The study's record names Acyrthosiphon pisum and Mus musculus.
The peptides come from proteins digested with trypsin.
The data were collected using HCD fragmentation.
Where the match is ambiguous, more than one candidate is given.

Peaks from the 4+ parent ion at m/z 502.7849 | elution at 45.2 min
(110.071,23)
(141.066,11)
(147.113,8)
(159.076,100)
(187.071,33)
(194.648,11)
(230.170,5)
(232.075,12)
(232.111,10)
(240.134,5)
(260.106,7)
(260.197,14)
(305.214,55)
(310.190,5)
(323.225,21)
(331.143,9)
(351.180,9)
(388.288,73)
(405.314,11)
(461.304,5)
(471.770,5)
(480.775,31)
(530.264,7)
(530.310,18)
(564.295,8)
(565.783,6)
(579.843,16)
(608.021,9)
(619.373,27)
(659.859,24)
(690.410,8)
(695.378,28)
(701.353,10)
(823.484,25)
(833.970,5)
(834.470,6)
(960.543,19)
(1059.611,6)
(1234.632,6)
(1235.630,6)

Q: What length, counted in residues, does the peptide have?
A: It contains 13 residues.

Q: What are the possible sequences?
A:
  DAK(tmtpro)AC(cam)VVHGSDLK(tmtpro) 0.99

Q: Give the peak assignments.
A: 110.071 = imm. H; 159.076 = a2; 187.071 = b2; 232.075 = int(AC(cam)); 232.111 = int(C(cam)V-CO); 260.106 = int(C(cam)V); 305.214 = tag ion; 310.190 = b3^2; 331.143 = int(AC(cam)V); 471.770 = y6-H2O^2; 480.775 = y6^2; 530.310 = y7^2; 579.843 = y8^2; 608.021 = y11^3; 619.373 = b3; 659.859 = y9^2; 690.410 = b4; 695.378 = y10^2; 823.484 = y5; 960.543 = y6; 1059.611 = y7

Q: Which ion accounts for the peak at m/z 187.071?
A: m/z 187.071 = b2; the first 2 residues (DA), charge 1+.

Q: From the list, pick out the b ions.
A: b2, b3 and b4.

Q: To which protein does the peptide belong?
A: Sodium/potassium-transporting ATPase subunit alpha-1 (Atp1a1, Q8VDN2, Mus musculus), residues 659 to 671.

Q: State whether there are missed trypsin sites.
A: 1 skipped, after K3.